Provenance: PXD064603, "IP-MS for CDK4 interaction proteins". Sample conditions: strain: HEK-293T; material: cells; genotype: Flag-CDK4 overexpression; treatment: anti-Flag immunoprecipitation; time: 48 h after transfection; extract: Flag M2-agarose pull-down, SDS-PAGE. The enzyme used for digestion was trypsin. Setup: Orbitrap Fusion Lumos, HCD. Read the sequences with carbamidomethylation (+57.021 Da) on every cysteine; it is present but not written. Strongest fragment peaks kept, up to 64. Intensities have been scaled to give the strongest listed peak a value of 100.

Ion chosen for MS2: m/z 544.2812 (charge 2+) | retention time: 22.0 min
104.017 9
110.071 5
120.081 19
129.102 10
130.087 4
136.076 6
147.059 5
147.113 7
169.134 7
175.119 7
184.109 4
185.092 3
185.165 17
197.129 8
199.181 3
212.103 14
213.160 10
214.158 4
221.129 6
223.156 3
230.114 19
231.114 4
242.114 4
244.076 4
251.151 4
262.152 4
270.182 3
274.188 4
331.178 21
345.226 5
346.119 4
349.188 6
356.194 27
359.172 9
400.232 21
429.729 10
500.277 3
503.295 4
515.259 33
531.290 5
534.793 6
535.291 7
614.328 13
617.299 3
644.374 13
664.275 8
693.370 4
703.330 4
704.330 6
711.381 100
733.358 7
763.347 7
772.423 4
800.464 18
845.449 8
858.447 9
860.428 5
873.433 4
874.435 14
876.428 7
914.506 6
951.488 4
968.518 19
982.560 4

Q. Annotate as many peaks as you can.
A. 175.119 y1 | 400.232 y4 | 515.259 y5 | 614.328 y6 | 711.381 y7 | 356.194 y7^2 | 858.447 y8 | 429.729 y8^2 | 230.114 b3 | 212.103 b3-H2O | 359.172 b4-H2O | 169.134 internal PV-CO | 197.129 internal PV | 120.081 imm. F

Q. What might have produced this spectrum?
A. AGTFPVN[Deamidated]GAPR [confident, 99%]